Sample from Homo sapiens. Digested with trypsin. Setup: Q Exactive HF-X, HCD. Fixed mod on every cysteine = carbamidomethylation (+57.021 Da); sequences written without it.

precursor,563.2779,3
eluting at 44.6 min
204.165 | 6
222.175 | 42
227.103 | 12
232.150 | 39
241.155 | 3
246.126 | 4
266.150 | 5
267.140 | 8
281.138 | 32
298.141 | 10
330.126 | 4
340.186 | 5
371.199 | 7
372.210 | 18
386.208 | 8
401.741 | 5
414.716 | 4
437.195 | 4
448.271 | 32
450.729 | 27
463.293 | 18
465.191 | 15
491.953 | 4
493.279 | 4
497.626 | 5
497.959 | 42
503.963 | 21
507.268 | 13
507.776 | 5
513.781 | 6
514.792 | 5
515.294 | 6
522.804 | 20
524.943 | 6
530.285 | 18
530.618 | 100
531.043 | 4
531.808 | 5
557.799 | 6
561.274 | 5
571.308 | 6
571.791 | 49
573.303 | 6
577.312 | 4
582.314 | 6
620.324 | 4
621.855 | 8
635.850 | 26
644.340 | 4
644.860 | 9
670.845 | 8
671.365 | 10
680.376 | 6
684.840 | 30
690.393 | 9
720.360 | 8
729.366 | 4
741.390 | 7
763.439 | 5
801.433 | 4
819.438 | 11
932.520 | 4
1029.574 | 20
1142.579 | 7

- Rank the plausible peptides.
  R(+6.02)S(+79.97)R(+6.02)S(+79.97)PLELEPEAK(+4.03)
Reliability: 99%
Alternatives: none in contention

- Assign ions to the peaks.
  y2-H2O+ = 204.165, y2+ = 222.175, int. EP = 227.103, b2-H3PO4+ = 232.150, b4-H3PO4++ = 281.138, int. PEA = 298.141, b2+ = 330.126, int. PLE = 340.186, b6-H3PO4++ = 386.208, y4+ = 448.271, b7-H3PO4++ = 450.729, b8-H3PO4++ = 507.268, y9++ = 515.294, precursor-H3PO4+++ = 530.618, b4-H3PO4+ = 561.274, b9-H3PO4++ = 571.791, y5+ = 577.312, int. PLELE = 582.314, b10-H3PO4++ = 620.324, y11-H2O++ = 670.845, b11-H3PO4++ = 684.840, y6+ = 690.393, b12-H3PO4++ = 720.360, y7-H2O+ = 801.433, y7+ = 819.438, y8+ = 932.520, y9+ = 1029.574, b9-H3PO4+ = 1142.579